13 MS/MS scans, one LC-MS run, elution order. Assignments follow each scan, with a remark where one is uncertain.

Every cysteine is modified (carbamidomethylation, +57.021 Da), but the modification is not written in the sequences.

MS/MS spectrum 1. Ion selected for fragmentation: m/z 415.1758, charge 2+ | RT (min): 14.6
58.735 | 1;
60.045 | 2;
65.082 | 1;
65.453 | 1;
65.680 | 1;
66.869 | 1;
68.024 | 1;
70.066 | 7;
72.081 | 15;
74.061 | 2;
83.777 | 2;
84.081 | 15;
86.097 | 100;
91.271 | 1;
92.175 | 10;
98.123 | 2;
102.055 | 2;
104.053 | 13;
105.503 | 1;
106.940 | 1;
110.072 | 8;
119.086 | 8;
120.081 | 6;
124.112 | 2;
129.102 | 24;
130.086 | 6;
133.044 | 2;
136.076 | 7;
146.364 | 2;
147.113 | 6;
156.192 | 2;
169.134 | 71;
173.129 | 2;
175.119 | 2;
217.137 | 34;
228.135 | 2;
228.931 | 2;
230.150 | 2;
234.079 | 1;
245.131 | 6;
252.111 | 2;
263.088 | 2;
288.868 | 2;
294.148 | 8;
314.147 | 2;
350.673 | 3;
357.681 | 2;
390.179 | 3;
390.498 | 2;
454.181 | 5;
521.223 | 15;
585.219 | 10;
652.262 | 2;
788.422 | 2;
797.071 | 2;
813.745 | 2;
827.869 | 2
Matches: no peptide assigned

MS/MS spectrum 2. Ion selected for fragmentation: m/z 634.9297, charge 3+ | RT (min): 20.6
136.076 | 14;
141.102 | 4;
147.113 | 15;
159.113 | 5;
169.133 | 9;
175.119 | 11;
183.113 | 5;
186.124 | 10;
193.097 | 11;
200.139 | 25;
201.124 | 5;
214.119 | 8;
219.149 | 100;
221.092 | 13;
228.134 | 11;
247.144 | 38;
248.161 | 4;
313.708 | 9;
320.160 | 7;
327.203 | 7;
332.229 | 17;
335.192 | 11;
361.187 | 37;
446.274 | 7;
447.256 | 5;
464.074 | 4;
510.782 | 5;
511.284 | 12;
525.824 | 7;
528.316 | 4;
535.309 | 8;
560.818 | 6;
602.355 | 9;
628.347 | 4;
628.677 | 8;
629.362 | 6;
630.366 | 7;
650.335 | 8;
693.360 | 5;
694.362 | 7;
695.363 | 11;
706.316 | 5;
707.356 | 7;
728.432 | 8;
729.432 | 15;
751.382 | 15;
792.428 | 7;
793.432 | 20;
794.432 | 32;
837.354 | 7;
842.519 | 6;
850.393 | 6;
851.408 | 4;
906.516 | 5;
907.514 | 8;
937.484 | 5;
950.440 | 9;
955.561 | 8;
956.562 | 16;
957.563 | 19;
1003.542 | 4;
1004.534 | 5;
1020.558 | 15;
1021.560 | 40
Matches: unidentified
Seems to contain ions of: FVNIVM(ox)VDGKK (2+), giving 147.113: y1 | 247.144: b2 | 332.229: y3 | 361.187: b3 | 447.256: y4 | 693.360: y6 | 792.428: y7

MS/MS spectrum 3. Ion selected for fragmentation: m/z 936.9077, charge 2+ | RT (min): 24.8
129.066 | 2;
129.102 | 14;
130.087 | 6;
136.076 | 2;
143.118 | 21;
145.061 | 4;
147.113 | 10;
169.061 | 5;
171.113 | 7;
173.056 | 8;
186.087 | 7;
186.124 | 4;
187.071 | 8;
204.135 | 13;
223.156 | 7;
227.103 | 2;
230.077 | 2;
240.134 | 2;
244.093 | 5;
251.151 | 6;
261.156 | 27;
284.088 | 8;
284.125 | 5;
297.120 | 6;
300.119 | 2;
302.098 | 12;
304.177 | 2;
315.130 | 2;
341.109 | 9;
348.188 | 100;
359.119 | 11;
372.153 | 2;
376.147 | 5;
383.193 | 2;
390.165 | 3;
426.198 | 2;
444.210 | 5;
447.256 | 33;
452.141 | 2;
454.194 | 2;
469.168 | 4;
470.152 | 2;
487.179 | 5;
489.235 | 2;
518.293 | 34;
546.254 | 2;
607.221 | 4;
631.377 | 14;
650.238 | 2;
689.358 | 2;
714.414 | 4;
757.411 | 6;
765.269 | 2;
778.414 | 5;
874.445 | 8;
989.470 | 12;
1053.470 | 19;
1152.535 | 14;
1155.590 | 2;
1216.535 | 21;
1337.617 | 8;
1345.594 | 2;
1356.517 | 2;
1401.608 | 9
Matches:
* GPEADHCEATNITDTNK (25%)
* none of these (75%)
Matched peaks: 147.113: y1 | 261.156: y2 | 284.125: b3 | 129.102: y1-H2O | 130.087: y1-NH3

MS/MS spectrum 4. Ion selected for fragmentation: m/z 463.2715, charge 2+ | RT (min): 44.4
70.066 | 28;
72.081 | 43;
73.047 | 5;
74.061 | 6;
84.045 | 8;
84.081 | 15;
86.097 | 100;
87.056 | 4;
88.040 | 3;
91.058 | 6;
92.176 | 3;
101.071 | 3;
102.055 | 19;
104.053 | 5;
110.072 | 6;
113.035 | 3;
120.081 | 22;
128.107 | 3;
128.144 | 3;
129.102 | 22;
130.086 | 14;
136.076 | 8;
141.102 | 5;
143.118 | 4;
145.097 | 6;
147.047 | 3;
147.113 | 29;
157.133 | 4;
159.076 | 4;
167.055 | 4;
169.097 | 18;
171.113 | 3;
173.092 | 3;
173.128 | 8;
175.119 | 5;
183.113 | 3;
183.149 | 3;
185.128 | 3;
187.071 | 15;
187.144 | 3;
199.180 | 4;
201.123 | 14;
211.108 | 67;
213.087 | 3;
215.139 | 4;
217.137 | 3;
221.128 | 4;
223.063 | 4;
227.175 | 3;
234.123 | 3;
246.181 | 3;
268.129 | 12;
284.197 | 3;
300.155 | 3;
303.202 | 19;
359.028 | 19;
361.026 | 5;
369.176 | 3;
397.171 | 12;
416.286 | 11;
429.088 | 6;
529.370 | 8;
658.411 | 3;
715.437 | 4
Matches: no peptide assigned

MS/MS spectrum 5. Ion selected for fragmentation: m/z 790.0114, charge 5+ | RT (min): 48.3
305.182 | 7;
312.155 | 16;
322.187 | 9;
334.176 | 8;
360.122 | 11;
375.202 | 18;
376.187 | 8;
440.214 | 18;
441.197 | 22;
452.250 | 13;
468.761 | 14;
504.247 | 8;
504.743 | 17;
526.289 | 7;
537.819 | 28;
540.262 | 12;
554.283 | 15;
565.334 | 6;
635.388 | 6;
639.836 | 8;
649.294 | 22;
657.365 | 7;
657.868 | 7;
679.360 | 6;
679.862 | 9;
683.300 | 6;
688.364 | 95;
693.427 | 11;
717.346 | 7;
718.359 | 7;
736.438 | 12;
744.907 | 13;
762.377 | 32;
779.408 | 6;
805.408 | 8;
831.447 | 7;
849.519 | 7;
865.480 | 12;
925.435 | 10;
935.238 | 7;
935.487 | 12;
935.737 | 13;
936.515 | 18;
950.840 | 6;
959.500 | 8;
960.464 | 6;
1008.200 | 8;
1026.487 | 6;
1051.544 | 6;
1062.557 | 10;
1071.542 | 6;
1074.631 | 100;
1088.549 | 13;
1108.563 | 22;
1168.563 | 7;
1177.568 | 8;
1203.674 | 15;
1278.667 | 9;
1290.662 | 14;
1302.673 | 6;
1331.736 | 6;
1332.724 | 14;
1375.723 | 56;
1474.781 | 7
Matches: not identified

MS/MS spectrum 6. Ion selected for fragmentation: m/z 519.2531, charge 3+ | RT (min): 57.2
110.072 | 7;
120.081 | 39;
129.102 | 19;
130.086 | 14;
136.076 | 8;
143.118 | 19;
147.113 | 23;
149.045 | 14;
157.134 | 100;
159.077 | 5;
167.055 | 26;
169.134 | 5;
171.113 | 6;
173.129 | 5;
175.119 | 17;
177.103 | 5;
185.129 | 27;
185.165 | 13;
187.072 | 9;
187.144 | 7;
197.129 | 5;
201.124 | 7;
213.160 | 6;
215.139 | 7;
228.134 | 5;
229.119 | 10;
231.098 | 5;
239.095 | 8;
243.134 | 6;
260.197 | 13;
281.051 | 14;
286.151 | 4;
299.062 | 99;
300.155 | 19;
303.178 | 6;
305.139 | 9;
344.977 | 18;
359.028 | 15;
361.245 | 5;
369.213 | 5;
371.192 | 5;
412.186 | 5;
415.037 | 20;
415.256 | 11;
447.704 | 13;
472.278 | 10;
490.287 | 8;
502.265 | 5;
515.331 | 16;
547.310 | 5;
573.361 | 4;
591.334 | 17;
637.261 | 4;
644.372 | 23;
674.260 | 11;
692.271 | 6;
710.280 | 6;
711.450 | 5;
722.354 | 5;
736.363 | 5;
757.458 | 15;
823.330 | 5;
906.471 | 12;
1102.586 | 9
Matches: unknown

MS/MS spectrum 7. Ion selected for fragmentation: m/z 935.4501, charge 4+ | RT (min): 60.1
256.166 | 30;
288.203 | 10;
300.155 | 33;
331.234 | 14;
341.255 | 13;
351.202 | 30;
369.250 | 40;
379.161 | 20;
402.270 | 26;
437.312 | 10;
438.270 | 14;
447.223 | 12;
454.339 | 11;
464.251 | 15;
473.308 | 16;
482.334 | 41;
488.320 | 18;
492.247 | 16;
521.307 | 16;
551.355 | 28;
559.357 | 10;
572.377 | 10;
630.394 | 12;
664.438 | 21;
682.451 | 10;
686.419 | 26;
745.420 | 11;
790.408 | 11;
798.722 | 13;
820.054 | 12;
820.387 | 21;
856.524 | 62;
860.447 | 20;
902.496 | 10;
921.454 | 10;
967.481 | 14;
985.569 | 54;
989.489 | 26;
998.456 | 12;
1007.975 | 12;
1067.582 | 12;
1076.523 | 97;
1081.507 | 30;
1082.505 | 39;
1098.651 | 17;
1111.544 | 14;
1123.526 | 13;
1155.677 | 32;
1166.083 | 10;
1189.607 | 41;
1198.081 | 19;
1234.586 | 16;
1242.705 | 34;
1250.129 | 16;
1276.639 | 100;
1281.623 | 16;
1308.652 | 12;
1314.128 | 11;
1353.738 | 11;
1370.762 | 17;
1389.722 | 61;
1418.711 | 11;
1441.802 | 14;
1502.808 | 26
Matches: none found

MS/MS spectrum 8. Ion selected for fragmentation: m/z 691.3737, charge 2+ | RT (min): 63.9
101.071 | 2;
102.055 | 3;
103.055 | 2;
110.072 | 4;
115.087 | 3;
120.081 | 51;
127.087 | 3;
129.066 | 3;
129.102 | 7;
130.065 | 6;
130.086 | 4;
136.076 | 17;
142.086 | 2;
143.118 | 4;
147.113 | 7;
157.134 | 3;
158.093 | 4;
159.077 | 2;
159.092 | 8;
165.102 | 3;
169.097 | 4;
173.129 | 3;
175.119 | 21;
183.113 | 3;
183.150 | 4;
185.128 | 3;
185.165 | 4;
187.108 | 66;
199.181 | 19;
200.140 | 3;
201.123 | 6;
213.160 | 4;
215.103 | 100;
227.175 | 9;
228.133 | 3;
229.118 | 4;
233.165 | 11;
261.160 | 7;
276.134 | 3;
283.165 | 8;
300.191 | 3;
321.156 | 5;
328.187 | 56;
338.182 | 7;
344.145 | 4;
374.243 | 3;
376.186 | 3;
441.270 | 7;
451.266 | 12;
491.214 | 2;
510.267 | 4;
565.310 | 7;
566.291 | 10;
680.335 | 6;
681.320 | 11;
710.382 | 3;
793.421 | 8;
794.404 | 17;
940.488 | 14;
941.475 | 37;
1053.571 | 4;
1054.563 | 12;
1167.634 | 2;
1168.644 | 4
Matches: no reliable match

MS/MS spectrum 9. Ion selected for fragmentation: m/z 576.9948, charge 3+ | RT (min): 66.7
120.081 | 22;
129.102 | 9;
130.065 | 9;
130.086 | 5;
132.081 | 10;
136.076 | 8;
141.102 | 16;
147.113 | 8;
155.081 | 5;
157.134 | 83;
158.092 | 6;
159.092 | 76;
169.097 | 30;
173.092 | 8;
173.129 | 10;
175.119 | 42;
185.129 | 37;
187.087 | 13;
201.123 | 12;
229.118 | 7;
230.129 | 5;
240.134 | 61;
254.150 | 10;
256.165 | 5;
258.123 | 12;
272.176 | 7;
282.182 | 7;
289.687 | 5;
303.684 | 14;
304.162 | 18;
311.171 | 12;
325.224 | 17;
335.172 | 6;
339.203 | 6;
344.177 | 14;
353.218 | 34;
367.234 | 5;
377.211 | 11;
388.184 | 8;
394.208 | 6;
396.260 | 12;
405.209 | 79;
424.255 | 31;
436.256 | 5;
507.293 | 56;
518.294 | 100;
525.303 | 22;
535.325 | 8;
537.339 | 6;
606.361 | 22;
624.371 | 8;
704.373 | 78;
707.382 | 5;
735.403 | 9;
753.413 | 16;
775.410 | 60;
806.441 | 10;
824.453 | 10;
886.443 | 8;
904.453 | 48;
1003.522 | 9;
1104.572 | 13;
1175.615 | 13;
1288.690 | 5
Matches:
* KAVHFGAGNIGRGFIGK (40%)
* none of these (60%)
Matched peaks: 147.113: y1 | 339.203: y6^2 | 424.255: y8^2 | 129.102: y1-H2O | 130.086: y1-NH3 | 707.382: y14-NH3^2 | 282.182: b3-NH3 | 141.102: b3-H2O^2 | 120.081: immonium F

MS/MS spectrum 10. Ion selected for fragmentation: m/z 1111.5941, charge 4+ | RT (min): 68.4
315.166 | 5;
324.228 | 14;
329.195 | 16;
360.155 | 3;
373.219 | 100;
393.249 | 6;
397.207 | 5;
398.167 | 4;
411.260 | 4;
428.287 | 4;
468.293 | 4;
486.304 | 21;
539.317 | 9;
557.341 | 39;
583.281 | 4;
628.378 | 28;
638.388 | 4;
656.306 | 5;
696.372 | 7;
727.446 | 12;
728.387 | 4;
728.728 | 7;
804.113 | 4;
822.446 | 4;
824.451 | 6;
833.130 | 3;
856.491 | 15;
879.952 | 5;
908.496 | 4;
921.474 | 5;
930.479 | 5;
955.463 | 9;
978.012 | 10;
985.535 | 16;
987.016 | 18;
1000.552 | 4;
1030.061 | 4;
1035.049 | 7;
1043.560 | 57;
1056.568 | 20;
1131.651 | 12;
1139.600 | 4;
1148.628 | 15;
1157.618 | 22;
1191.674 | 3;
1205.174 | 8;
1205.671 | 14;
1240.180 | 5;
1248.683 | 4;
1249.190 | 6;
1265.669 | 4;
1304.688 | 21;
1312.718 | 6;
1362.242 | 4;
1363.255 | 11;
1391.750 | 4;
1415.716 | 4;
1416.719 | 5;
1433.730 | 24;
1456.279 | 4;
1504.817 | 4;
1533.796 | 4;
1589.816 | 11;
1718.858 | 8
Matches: none found

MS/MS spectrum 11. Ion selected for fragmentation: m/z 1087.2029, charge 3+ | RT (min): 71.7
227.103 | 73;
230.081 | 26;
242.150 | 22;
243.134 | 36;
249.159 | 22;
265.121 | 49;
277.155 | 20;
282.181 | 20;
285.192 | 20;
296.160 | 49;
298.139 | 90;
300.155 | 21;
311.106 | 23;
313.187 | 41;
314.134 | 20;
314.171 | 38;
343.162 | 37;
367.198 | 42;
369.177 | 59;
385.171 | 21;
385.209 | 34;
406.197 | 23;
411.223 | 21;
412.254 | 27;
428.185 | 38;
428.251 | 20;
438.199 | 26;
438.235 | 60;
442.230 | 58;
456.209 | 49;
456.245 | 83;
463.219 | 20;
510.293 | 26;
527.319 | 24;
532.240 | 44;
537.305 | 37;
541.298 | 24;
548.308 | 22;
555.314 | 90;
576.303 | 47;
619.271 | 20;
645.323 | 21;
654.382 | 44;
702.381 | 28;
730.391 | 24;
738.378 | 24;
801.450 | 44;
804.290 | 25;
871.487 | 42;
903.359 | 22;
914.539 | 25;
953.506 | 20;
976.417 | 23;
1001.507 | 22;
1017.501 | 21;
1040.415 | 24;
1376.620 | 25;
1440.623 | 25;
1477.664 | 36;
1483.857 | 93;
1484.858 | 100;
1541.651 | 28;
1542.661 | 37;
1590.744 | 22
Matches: not identified

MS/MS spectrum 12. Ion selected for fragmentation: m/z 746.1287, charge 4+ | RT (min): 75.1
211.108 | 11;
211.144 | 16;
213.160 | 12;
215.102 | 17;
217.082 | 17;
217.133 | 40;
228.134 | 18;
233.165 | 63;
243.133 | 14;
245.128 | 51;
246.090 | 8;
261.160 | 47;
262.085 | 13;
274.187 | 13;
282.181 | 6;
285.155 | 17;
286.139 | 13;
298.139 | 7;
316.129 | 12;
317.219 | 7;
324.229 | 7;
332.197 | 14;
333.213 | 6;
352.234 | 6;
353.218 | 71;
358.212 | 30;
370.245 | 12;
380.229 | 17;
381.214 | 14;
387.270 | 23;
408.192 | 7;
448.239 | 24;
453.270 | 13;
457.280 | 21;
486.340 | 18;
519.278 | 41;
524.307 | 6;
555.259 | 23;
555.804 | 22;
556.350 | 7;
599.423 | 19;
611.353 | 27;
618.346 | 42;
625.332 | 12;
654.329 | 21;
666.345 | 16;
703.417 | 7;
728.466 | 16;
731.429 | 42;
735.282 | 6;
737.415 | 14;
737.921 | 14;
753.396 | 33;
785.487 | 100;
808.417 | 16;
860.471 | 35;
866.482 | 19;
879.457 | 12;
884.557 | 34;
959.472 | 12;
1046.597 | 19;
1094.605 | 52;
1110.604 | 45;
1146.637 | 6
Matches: not identified
Seems to contain ions of: VDTSTLDNIMNM(ox)VGELVLVR (3+), giving 215.102: b2 | 274.187: y2 | 387.270: y3 | 486.340: y4 | 599.423: y5 | 728.466: y6 | 785.487: y7 | 884.557: y8 | 959.472: b9

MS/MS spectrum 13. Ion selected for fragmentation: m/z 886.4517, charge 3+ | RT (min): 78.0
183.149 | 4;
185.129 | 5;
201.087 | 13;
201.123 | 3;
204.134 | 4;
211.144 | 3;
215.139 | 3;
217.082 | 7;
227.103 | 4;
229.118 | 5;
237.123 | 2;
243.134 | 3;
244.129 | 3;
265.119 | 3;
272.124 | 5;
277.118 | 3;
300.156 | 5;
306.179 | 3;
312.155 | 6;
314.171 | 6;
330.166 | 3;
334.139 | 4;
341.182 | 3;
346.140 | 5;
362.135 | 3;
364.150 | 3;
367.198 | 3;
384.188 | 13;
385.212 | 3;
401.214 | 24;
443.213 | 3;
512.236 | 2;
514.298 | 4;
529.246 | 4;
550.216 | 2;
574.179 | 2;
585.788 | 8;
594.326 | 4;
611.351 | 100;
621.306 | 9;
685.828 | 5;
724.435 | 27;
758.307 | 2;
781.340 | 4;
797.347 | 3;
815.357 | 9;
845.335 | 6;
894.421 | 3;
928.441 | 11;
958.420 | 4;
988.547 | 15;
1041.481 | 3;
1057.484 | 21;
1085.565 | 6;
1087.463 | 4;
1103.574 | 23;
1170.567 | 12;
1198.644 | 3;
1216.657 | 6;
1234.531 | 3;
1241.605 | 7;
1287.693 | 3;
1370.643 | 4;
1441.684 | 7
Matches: unknown
Seems to contain ions of: DTFADIGQTLAEYFEISDM(ox)EYGK (3+), giving 204.134: y2 | 217.082: b2 | 364.150: b3 | 367.198: y3 | 550.216: b5 | 758.307: y6 | 845.335: y7 | 958.420: y8 | 1087.463: y9 | 1234.531: y10

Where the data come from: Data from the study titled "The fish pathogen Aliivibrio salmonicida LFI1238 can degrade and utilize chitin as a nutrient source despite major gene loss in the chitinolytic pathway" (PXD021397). Taxon: Aliivibrio salmonicida LFI1238. The sample: strain: LFI1238; medium: minimal medium with 1% beta-chitin as sole carbon source; time: mid-exponential phase. Digested with trypsin. MS instrument: Q Exactive | fragmentation: HCD.